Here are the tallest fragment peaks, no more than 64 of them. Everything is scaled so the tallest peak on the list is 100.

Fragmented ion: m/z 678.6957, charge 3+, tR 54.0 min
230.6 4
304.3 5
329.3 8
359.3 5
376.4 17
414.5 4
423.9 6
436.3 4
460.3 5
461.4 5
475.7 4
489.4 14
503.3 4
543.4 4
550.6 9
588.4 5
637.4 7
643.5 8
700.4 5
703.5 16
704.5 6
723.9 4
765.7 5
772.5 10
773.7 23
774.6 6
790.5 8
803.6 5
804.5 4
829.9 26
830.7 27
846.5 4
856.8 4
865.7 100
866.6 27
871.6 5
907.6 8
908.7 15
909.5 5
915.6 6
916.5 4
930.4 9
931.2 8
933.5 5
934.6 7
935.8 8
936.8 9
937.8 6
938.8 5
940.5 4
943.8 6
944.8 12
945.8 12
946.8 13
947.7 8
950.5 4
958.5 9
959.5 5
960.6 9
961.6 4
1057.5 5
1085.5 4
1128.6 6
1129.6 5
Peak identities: [(304.3, "y2"), (460.3, "y3"), (846.5, "y6"), (773.7, "y13++"), (829.9, "y14++"), (376.4, "b1"), (489.4, "b2"), (588.4, "b3"), (703.5, "b4"), (790.5, "b5"), (960.6, "b7"), (865.7, "b13++"), (930.4, "b14++"), (700.4, "y5-NH3"), (1057.5, "y8-NH3"), (1128.6, "y9-NH3"), (772.5, "b5-H2O"), (871.6, "b6-H2O"), (704.5, "b4 M+1"), (961.6, "b7 M+1"), (1129.6, "y9-NH3 M+1")]
Ranked matches:
#1 [iTRAQ8plex]-AIVDSVAVEEQERER (confident)
Chemical formula: C78[13C]7H144N25[15N]O31
Intensity explained: 48%
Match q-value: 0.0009
Source protein: EFR3 homolog B (Efr3b, A0A8I5ZM57)
Position in protein: 729-743
Neutral mass: 2033.065 Da

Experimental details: The material is from Rattus rattus. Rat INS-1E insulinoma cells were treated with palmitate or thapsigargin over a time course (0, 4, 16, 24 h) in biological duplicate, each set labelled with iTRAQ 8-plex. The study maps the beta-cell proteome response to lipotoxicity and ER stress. Sample details: material: INS-1E insulinoma cells; strain: INS-1E. Protease: trypsin. Data were collected with CID fragmentation on LTQ Orbitrap Velos. Fragment masses are of low resolution, good to about 0.5 m/z.